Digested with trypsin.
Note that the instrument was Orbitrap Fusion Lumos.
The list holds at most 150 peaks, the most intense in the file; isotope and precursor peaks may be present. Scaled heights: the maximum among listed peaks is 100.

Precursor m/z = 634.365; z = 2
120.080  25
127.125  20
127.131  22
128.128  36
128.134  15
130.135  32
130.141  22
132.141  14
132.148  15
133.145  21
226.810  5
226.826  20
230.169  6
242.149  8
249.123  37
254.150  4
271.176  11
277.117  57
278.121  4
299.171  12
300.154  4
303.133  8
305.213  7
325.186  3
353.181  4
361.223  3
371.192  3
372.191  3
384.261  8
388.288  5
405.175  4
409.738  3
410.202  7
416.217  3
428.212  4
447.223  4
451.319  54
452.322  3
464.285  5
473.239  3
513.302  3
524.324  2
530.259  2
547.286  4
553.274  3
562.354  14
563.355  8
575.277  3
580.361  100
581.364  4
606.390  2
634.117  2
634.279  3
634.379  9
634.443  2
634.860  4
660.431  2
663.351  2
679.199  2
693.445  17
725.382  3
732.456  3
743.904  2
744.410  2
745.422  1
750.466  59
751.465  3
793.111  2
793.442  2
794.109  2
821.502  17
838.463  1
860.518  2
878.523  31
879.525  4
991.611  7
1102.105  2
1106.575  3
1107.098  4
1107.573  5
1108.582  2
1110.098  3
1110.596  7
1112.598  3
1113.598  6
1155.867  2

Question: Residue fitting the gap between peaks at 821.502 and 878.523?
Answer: The two peaks differ by 57.021; this matches glycine (G), residue mass 57.021.

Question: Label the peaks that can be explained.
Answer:
451.319	y1 +K[+304.2071]
580.361	y2 +E
693.445	y3 +I
750.466	y4 +G
821.502	y5 +A
878.523	y6 +G
991.611	y7 +L
277.117	b2 +FE
447.223	b4 +LG
575.277	b6 +AG
562.354	y2-H2O
732.456	y4-H2O
860.518	y6-H2O
372.191	b3-H2O
249.123	a2
547.286	a6
242.149	int(LGA)
299.171	int(LGAG)
300.154	int(ELG)
371.192	int(ELGA)
120.080	imm F
305.213	whole tag
127.125	reporter ion
127.131	reporter ion
128.128	reporter ion
128.134	reporter ion
130.135	reporter ion
130.141	reporter ion
132.141	reporter ion
132.148	reporter ion
133.145	reporter ion
278.121	b2 isotope
452.322	y1 isotope
563.355	y2-H2O isotope
581.364	y2 isotope
751.465	y4 isotope
879.525	y6 isotope

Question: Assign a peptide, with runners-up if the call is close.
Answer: FELGAGIEK[+304.2071]
Est. probability: 99%

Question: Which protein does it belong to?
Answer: Elongation factor Ts (tsf, P61331), residues 284 to 292.

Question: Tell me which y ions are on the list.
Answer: y1, y2, y3, y4, y5, y6 and y7.

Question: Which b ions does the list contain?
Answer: b2, b4 and b6.

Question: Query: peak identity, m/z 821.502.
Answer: What appears at m/z 821.502 is y5, namely the last 5 residues (AGIEK), charge 1+.